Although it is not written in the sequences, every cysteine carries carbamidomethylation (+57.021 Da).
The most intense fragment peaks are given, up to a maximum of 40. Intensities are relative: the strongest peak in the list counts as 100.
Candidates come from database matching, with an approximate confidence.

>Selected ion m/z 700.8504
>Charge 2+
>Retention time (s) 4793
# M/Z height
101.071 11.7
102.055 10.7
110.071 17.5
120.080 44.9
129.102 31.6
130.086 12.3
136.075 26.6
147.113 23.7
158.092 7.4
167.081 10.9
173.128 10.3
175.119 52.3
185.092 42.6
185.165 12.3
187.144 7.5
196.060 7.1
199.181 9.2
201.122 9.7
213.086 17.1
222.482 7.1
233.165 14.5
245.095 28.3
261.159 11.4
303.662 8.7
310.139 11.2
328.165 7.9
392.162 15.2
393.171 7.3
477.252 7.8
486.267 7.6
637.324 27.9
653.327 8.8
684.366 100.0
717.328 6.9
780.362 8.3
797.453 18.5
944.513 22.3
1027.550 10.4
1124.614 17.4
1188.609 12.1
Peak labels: 175.119 (y(1)), 486.267 (y(4)), 684.366 (y(6)), 797.453 (y(7)), 944.513 (y(8)), 1188.609 (y(10)), 213.086 (b(2)), 310.139 (b(3)), 717.328 (b(6)), 158.092 (y(1)-17), 1027.550 (y(9)-64), 1124.614 (y(10)-64), 653.327 (b(6)-64), 185.092 (a(2)), 233.165 (internal FI-28), 245.095 (internal PM[+15.9949]), 261.159 (internal FI), 392.162 (internal PM[+15.9949]F), 120.080 (imm F)
Best hit: DPPM[+15.9949]FIPTPVDR
How sure: very likely, 90%
Mods: oxidation on M4; Calculated monoisotopic mass: 1399.6806 Da; Intensity explained: 62%; Backbone bonds with an ion: 7 of 11; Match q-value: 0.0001; Protein match: Nuclear pore complex protein Nup205 (NUP205, Q92621); Residues: 1604-1615

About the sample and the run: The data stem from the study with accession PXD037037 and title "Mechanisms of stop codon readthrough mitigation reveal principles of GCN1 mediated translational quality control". The study's record names Caenorhabditis elegans and Homo sapiens. The proteins were cleaved with trypsin. Data were collected with HCD fragmentation on Q Exactive HF.